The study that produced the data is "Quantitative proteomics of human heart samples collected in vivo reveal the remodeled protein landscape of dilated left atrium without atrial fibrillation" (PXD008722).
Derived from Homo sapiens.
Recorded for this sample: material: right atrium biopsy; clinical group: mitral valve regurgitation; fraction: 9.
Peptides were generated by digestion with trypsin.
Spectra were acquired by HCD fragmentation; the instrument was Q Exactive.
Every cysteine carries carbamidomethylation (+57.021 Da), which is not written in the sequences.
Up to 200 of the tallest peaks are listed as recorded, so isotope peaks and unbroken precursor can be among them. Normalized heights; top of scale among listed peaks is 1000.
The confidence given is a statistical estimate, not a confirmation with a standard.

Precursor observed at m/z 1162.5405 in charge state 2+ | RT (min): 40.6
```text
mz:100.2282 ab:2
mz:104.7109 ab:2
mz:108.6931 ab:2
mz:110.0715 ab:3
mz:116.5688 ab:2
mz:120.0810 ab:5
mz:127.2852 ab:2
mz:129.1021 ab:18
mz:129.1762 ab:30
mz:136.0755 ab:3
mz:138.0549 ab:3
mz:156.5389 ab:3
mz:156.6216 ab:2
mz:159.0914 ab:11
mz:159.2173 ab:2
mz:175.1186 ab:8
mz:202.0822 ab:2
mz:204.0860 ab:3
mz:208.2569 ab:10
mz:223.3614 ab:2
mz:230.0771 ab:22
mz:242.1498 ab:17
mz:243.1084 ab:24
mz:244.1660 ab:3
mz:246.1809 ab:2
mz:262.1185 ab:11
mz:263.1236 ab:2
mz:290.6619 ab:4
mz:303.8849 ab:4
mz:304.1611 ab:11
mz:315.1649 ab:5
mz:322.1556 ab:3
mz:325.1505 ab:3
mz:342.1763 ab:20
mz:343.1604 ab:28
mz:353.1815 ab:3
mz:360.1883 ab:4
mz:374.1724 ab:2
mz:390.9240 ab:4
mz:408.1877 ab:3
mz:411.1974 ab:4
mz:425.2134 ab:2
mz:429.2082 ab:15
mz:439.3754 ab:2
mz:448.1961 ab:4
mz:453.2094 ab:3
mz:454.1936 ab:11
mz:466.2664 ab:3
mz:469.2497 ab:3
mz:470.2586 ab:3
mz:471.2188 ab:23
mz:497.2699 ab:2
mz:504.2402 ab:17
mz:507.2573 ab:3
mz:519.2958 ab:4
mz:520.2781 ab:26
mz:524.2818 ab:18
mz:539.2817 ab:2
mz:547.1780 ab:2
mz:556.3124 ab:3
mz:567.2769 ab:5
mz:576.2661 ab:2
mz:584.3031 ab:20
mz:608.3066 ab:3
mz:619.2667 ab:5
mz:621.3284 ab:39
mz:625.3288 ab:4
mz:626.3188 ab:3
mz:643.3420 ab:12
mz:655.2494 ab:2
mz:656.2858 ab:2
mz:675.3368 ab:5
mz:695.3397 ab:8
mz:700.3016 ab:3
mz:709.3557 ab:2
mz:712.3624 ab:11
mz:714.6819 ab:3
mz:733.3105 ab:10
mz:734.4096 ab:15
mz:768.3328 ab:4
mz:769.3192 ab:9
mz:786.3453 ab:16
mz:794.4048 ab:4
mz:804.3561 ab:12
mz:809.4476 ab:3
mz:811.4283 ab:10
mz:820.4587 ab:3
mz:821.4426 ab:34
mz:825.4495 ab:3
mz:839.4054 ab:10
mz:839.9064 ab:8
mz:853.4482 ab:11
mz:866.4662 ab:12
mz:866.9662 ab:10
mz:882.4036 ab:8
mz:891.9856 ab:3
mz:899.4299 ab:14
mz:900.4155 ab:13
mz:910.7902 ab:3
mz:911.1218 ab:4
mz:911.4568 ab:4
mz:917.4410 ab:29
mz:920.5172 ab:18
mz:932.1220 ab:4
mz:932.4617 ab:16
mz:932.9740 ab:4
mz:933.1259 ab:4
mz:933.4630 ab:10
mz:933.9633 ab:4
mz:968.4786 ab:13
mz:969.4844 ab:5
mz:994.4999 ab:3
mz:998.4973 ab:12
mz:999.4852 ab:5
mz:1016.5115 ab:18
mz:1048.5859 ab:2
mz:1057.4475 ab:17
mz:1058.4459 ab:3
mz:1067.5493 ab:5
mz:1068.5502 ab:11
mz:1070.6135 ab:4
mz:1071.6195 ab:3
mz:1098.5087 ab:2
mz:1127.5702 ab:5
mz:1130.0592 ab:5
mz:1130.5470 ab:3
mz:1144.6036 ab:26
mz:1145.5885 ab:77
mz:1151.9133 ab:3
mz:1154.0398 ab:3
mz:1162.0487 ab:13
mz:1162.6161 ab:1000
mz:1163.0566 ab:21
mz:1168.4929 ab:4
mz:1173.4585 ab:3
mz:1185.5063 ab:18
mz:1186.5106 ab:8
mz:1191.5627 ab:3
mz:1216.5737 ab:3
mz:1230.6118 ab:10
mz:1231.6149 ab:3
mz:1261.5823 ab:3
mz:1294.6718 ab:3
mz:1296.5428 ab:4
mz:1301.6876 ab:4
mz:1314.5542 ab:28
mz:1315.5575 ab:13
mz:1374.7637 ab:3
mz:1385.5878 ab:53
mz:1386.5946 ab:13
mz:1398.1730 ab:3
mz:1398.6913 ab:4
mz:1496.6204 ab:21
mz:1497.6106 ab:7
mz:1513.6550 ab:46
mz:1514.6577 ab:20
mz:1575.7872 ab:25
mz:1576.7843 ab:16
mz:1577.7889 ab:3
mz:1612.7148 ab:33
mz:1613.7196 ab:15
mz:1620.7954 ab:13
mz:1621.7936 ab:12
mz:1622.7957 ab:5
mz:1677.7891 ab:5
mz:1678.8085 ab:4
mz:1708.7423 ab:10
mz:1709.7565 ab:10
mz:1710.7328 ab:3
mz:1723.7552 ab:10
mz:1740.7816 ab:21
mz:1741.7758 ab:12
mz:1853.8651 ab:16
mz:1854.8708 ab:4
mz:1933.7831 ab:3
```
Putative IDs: {"NDLQLQVQAEQD(-h2o)NLNDAEER": 0.85}
Molecular formula: C94H150N30O39
Monoisotopic mass: 2323.0676 Da
Error: -0.5 ppm
Bond coverage: 15 of 19
Protein: Myosin-6 (MYH6, P13533)
Protein positions: 887-906
Organism: Homo sapiens
Neutral mass: 2323.066 Da
Stretches of unproven order: N1-D2, D12-L14, A17-E18
What each peak is: 175.1186 -> y1, 202.0822 -> a2, 230.0771 -> b2, 304.1611 -> y2, 315.1649 -> a3, 325.1505 -> b3-18, 342.1763 -> internal NLN, 343.1604 -> b3, 453.2094 -> b4-18, 454.1936 -> b4-17, 470.2586 -> internal DLQL, 471.2188 -> b4, 504.2402 -> y4, 567.2769 -> b5-17, 584.3031 -> b5, 619.2667 -> y5, 695.3397 -> b6-17, 712.3624 -> b6, 733.3105 -> y6, 794.4048 -> b7-17, 811.4283 -> b7, 1057.4475 -> y9, 1058.4459 -> y9 isotope, 1168.4929 -> y10-17, 1185.5063 -> y10, 1186.5106 -> y10 isotope, 1296.5428 -> y11-18, 1314.5542 -> y11, 1315.5575 -> y11 isotope, 1385.5878 -> y12, 1386.5946 -> y12 isotope, 1496.6204 -> y13-17, 1513.6550 -> y13, 1514.6577 -> y13 isotope, 1612.7148 -> y14, 1613.7196 -> y14 isotope, 1723.7552 -> y15-17, 1740.7816 -> y15, 1741.7758 -> y15 isotope, 1853.8651 -> y16, 1854.8708 -> y16 isotope